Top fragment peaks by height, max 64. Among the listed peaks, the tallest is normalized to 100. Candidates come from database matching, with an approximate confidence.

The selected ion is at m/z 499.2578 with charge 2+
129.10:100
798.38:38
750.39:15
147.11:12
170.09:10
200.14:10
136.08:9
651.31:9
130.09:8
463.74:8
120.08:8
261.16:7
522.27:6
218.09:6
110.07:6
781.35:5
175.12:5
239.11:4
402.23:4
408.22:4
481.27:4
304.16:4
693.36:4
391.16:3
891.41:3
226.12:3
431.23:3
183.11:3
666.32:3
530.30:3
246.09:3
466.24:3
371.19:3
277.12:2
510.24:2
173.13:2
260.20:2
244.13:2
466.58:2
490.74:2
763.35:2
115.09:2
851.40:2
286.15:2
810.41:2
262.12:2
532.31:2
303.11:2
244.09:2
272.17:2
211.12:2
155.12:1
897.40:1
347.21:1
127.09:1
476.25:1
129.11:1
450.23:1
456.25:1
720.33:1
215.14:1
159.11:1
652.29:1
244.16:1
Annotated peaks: 147.11 is y1, 261.16 is y2, 408.22 is y3, 522.27 is y4, 651.31 is y5, 798.38 is y6, 463.74 is y7^2, 200.14 is b2, 347.21 is b3, 476.25 is b4, 851.40 is b7, 129.10 is y1-H2O, 130.09 is y1-NH3, 244.13 is y2-NH3, 781.35 is y6-NH3, 183.11 is b2-NH3, 720.33 is b6-NH3, 490.74 is precursor-NH3^2, 391.16 is int(FEN), 120.08 is imm(F)
Best match: AKFENFNK - 99%
PTMs: none | Theoretical neutral mass: 996.5029 Da | Backbone bonds with an ion: 7 of 7 | Neutral mass: 996.501 Da | Order not shown by the fragments: none

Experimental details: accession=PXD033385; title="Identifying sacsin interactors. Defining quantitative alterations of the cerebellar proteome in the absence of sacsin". Species listed for the study: Homo sapiens and Mus musculus. Recorded for this sample: strain: C57BL/6; material: cerebellum; genotype: Sacs knockout; extract: whole tissue lysate (8 M urea); method: Orbitrap Exploris 480. Enzymatic digestion was performed using trypsin. The experiment used HCD for fragmentation.